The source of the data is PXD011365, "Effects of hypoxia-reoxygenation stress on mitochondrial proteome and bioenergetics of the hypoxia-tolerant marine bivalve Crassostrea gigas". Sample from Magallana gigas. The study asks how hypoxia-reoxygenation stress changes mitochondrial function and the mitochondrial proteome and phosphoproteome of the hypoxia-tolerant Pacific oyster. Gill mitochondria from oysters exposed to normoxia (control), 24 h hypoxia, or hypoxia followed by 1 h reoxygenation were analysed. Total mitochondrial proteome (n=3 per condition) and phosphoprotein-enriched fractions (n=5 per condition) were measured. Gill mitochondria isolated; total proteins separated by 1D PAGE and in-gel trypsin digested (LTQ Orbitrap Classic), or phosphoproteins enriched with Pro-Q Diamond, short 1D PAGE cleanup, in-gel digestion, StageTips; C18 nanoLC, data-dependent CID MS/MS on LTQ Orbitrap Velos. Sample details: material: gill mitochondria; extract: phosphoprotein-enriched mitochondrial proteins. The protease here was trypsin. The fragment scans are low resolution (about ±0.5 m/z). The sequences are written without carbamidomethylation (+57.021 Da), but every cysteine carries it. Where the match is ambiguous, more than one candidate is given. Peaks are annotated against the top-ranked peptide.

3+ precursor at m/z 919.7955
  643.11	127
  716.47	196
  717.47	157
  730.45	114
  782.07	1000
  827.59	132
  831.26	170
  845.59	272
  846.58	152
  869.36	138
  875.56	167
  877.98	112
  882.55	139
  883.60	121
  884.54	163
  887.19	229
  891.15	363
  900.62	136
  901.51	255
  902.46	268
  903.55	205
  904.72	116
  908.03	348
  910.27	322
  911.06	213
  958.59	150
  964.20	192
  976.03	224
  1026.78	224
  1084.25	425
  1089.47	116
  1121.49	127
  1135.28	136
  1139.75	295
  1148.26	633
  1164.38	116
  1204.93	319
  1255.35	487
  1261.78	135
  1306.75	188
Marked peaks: 716.47: y7 | 845.59: y8 +E | 958.59: y9 +I | 1089.47: y10 +M | 891.15: y16++ | 976.03: y18++ +GI | 1026.78: y19++ +T | 1084.25: y20++ +D | 1148.26: y21++ +Q | 1204.93: y22++ +I | 1255.35: y23++ +T | 900.62: b16++ | 1135.28: b20++ | 1261.78: b23-H2O++ | 846.58: y8 isotope
Putative peptide: TFTIQDTGIGM[Oxidation]TKEEMIENLGTIAK
Estimated confidence: strong
Alternative assignments: TFTIQDTGIGMTKEEM[Oxidation]IENLGTIAK (very weak)
Mods: oxidation on M11; Elemental formula: C118H197N29O42S2; Calculated mass: 2756.3612 Da; Mass error: +1.2 ppm; Intensity explained: 42%; Bond coverage: 12 of 24; Neutral mass: 2756.365 Da